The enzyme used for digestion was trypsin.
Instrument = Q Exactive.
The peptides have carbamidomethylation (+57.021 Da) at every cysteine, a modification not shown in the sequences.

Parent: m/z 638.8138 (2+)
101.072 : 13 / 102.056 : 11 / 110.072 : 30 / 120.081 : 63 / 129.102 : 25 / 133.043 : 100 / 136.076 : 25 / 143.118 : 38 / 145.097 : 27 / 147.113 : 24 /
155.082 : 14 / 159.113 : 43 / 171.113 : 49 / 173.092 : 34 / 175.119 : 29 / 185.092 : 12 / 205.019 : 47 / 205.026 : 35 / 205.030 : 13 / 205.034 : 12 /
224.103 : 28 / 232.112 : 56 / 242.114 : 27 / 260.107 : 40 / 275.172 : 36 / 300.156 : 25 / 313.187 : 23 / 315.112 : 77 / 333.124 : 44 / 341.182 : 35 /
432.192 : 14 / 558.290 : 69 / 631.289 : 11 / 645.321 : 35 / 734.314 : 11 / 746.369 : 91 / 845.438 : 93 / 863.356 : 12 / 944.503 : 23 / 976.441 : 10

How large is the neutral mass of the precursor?
1275.613 Da [(m/z − 1.00728) × 2].

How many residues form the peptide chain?
Length: 13 residues.

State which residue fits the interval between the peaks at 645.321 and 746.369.
The residue mass of threonine (T) is 101.048, which matches the gap of 101.048.

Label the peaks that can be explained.
147.113 y1 +K, 275.172 y3 +GA, 558.290 y6 +PAD, 645.321 y7 +S, 746.369 y8 +T, 845.438 y9 +V, 944.503 y10 +V, 173.092 b2 +AT, 333.124 b3 +C, 432.192 b4 +V, 129.102 y1-H2O, 155.082 b2-H2O, 315.112 b3-H2O, 145.097 a2, 185.092 internal-SP, 232.112 internal-CV-CO, 260.107 internal-CV, 133.043 imm(C(cam))

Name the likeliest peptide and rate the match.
{"ATCVVTSPADGAK": "high"}